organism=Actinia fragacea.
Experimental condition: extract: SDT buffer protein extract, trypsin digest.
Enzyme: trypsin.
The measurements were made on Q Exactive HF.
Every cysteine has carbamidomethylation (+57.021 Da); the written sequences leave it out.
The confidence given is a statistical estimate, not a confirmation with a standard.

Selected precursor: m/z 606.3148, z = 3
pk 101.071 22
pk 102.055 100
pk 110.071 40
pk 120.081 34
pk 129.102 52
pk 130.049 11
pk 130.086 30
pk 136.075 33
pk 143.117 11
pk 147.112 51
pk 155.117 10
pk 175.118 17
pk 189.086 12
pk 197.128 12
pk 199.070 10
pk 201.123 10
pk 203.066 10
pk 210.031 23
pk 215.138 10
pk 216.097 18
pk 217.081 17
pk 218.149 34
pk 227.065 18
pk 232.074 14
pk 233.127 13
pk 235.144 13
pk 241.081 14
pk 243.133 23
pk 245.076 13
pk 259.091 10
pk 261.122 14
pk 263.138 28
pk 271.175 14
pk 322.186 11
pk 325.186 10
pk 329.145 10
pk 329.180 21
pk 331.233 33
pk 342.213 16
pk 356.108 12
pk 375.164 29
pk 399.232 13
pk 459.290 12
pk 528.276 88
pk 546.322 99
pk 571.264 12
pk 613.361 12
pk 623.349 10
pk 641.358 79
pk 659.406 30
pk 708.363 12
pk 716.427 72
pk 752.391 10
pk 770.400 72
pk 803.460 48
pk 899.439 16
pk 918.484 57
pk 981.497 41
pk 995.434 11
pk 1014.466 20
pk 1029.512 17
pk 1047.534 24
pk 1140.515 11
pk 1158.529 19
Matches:
  KAAAGELEEDSGLSQLAK [high, 99%]
PTMs: none; Monoisotopic mass: 1815.9214 Da; Mass error: +0.6 ppm; Backbone bonds with an ion: 15 of 17; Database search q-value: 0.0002; Residues the ladder does not order: K1-A3
Peak labels: 101.071 [imm Q] | 102.055 [imm E] | 129.102 [y1-H2O] | 130.086 [y1-NH3] | 147.112 [y1] | 201.123 [y2-NH3] | 203.066 [int(DS)] | 215.138 [int(EL-CO)] | 216.097 [int(SQ)] | 217.081 [int(ED-CO)] | 218.149 [y2] | 227.065 [int(ED-H2O)] | 241.081 [int(EE-H2O)] | 243.133 [int(EL)] | 245.076 [int(ED)] | 259.091 [int(EE)] | 271.175 [b3] | 325.186 [b4-NH3] | 329.145 [int(AAGE)] | 329.180 [int(LSQ)] | 331.233 [y3] | 342.213 [b4] | 399.232 [b5] | 459.290 [y4] | 528.276 [b6] | 546.322 [y5] | 613.361 [a7] | 623.349 [b7-H2O] | 641.358 [b7] | 659.406 [y6] | 716.427 [y7] | 752.391 [b8-H2O] | 770.400 [b8] | 803.460 [y8] | 899.439 [b9] | 918.484 [y9] | 1014.466 [b10] | 1029.512 [y10-H2O] | 1047.534 [y10] | 1140.515 [b12-H2O] | 1158.529 [b12]